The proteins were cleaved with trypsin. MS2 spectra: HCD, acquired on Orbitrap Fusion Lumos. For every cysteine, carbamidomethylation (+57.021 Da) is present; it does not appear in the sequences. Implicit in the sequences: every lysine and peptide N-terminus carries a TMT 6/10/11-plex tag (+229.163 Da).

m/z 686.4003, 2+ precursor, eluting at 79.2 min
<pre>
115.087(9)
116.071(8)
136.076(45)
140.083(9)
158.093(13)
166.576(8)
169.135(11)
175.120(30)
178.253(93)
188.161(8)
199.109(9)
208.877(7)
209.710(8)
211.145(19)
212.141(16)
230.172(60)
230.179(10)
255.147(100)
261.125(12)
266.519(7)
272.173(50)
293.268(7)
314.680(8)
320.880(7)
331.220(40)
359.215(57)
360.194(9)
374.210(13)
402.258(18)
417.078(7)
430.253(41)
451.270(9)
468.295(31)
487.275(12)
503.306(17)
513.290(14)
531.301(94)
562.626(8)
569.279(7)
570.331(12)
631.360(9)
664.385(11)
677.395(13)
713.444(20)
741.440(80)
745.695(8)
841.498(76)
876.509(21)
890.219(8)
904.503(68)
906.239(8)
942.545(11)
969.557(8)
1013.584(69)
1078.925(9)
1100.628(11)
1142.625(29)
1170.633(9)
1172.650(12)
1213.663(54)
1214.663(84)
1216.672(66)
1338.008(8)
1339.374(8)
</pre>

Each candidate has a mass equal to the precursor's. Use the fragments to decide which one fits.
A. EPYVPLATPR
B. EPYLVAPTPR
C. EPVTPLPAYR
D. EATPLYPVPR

The peptide is EATPLYPVPR (D). The number of matched b and y ions is 5 for A, 5 for B, 3 for C and 13 for D.

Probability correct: 0.99
Fragment assignments:
y(1)	175.120
y(2)	272.173
y(4)	468.295
y(5)	631.360
y(7)	841.498
y(8)	942.545
y(9)	1013.584
b(1)	359.215
b(2)	430.253
b(3)	531.301
b(5)	741.440
b(6)	904.503
b(8)	1100.628
y(1)-17	158.093
y(2)-17	255.147
y(4)-17	451.270
b(3)-18	513.290
a(1)	331.220
a(2)	402.258
a(3)	503.306
a(5)	713.444
a(6)	876.509
parent-18^2	677.395
int TP	199.109
int PL	211.145
int YP	261.125
int YPV	360.194
int PLY	374.210
int PLYPV	570.331
Y immonium	136.076
whole tag	230.172